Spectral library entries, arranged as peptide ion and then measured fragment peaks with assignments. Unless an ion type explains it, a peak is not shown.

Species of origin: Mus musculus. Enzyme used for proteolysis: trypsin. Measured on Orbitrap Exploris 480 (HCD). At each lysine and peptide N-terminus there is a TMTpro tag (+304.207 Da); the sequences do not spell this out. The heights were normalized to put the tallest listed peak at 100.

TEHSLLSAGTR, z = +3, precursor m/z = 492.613
158.093 12 y(1)-NH3
159.077 4 int SA
173.129 9 int SL-CO
175.120 22 y(1)
201.125 4 int SL
225.100 5 int HS
259.142 4 y(2)-NH3
267.110 4 int EH
305.216 5 whole tag
316.163 10 y(3)-NH3
327.682 2 b(3)-H2O²⁺
333.190 6 y(3)
336.688 55 b(3)²⁺
371.199 50 b(4)-H2O²⁺
378.270 3 a(1)
380.204 47 b(4)²⁺
387.201 4 y(4)-NH3
404.228 11 y(4)
406.264 24 b(1)
427.741 7 b(5)-H2O²⁺
462.259 3 y(9)-H2O²⁺
474.233 4 y(5)-NH3
486.608 4 parent-H2O³⁺
507.313 12 a(2)
517.298 4 b(2)-H2O
535.308 100 b(2)
586.333 3 y(6)-H2O
587.318 3 y(6)-NH3
604.345 62 y(6)
644.373 4 a(3)
672.367 5 b(3)
717.430 31 y(7)
759.400 3 b(4)
786.452 5 y(8)-H2O
804.462 44 y(8)
923.512 3 y(9)-H2O
941.522 3 y(9)
Estimated confidence: secure

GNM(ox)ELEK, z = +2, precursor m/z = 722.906
305.216 14 whole tag
362.239 7 b(1)
448.285 12 a(2)
451.323 35 y(1)
476.283 11 b(2)
559.319 6 b(3)-CH4SO
580.368 9 y(2)
688.364 15 b(4)-CH4SO
690.908 100 parent-CH4SO²⁺
693.452 17 y(3)
752.364 6 b(4)
801.447 18 b(5)-CH4SO
822.495 7 y(4)
865.448 5 b(5)
930.492 20 b(6)-CH4SO
994.493 7 b(6)
1019.576 4 y(6)-CH4SO
Estimated confidence: secure